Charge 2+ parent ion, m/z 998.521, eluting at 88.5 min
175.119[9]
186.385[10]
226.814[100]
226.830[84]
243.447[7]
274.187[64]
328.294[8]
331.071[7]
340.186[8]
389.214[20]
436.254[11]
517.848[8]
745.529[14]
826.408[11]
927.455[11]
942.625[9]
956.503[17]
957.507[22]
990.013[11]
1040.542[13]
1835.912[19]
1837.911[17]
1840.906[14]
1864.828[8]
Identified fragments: y1 = 175.119 | y2 = 274.187 | int. IPE = 340.186 | y3 = 389.214 | b1 = 436.254 | b4 = 826.408 | b5 = 927.455 | y8 = 956.503 | prec-17^2+ = 990.013 | b6 = 1040.542
Interpretation: [TMTpro]-MEFNTIPEIIDDVR
Conf.: high, 99%
Alternatives: nothing close
Formula: C82[13C]7H143N19[15N]2O28S
Share of listed intensity explained: 35%
Cleavages seen: 7 of 13
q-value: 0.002
Source protein: 3,4-dihydroxy-2-butanone 4-phosphate synthase (ribA, Q6MIV8)
Precursor neutral mass: 1995.027 Da
Stretches of unproven order: E2-N4, P7-D11

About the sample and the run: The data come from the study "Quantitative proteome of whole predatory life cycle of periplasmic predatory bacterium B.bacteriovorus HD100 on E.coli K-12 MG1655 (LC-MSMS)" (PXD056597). Sample organism: Bdellovibrio bacteriovorus HD100. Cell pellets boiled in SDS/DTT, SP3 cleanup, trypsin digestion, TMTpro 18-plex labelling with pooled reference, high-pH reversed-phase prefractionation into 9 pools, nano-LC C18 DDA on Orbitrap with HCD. Sample conditions: strain: HD100 and K-12 MG1655; material: cell pellet; genotype: wild type; medium: Ca/HEPES buffer. For digestion, trypsin was used. The instrument in this experiment was Orbitrap Fusion Lumos.